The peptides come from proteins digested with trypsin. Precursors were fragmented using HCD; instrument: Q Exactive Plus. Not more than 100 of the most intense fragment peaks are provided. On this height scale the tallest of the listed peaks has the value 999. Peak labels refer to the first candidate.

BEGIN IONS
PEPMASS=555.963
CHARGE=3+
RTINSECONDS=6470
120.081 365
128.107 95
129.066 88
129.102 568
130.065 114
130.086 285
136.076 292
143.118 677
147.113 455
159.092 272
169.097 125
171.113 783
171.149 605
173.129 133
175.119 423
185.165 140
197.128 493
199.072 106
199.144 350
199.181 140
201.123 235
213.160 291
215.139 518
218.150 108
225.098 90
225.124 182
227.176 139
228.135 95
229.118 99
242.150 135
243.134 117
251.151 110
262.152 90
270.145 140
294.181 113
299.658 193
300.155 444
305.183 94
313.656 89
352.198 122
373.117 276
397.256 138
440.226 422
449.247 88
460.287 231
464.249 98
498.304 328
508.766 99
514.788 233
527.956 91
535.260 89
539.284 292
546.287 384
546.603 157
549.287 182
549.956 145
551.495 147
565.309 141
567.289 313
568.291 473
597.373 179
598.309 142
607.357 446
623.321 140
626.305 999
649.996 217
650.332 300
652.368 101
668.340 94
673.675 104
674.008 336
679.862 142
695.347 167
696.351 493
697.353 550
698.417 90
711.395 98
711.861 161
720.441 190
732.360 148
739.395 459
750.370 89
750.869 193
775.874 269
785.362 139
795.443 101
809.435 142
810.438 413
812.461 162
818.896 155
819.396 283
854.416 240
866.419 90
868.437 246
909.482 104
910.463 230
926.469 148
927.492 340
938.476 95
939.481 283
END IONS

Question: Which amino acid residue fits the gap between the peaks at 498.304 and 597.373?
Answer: The distance between the peaks is 99.069, which fits the residue mass of valine (V), 99.068.

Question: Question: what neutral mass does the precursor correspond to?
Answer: By the relation M = (m/z − 1.00728) × 3, M is 1664.867 Da.

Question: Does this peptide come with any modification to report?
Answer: No, none to report.

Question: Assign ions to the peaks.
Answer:
m/z 147.11: y1
m/z 397.26: y3
m/z 498.30: y4
m/z 597.37: y5
m/z 698.42: y6
m/z 812.46: y7
m/z 927.49: y8
m/z 464.25: y8++
m/z 440.23: b4
m/z 626.31: b5
m/z 313.66: b5++
m/z 739.40: b6
m/z 854.42: b7
m/z 535.26: b9++
m/z 129.10: y1-H2O
m/z 130.09: y1-NH3
m/z 795.44: y7-NH3
m/z 909.48: y8-H2O
m/z 910.46: y8-NH3
m/z 598.31: a5
m/z 711.40: a6
m/z 549.96: p-H2O+++
m/z 352.20: internal-THI
m/z 159.09: immonium W

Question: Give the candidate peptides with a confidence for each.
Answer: RPGEWIDNTVTHIK [99%]

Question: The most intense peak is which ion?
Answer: Ion: b5. m/z: 626.305. Corresponds to the first 5 residues (RPGEW), charge 1+.

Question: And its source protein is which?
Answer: Muscle-specific protein 300 kDa, isoform G (Msp300, M9MRJ4), residues 3883 to 3896.

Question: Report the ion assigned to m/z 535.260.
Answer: At m/z 535.260 the ion is b9++, which denotes the first 9 residues (RPGEWIDNT), charge 2+.

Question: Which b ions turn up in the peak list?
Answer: b4, b5, b6, b7 and b9.